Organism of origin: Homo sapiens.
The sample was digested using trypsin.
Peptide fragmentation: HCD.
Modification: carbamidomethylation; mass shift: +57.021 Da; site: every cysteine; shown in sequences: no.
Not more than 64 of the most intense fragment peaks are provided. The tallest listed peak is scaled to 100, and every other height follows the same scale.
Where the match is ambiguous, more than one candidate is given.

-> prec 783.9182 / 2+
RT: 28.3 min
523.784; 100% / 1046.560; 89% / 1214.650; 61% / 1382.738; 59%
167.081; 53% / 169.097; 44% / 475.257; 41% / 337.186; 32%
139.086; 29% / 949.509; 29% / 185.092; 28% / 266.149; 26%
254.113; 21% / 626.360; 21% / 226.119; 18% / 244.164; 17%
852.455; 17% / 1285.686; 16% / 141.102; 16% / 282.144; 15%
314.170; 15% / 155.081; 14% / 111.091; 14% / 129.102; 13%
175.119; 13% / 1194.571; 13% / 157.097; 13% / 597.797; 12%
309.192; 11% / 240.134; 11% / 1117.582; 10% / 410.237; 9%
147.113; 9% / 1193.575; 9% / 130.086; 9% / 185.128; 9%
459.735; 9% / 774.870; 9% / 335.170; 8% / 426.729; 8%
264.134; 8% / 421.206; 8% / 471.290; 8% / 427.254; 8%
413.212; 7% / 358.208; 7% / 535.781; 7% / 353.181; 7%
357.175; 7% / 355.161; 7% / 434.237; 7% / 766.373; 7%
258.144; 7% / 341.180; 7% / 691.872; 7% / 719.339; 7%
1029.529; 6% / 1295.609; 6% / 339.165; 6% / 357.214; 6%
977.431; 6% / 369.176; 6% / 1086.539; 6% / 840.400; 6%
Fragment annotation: y1-H2O at 129.102; y1-NH3 at 130.086; int. AP-CO at 141.102; y1 at 147.113; a2 at 157.097; b2-H2O at 167.081; int. AP at 169.097; b2 at 185.092; int. APA at 240.134; y2 at 244.164; b3-H2O at 264.134; int. PAP at 266.149; b3 at 282.144; b4-H2O at 335.170; int. APAP at 337.186; b4 at 353.181; int. PPPE at 421.206; y7++ at 426.729; int. PAPAP at 434.237; y8++ at 475.257; y9++ at 523.784; y5 at 626.360; y13++ at 691.872; y7 at 852.455; y8 at 949.509; y9-NH3 at 1029.529; y9 at 1046.560; y11 at 1214.650; y12 at 1285.686; y13 at 1382.738
ID: [Acetyl]-AAPAPAPPPEPERPK
How sure: 0.99
Alternatives: none
Modifications: acetylation on the N-terminus; Formula: C71H111N19O21; Calculated mass: 1565.8202 Da; Precursor mass error: +1.1 ppm; Share of listed intensity explained: 70%; Bond coverage: 9 of 14; Source protein: Myosin light chain 3 (MYL3, P08590); Location: 19-33; Species: Homo sapiens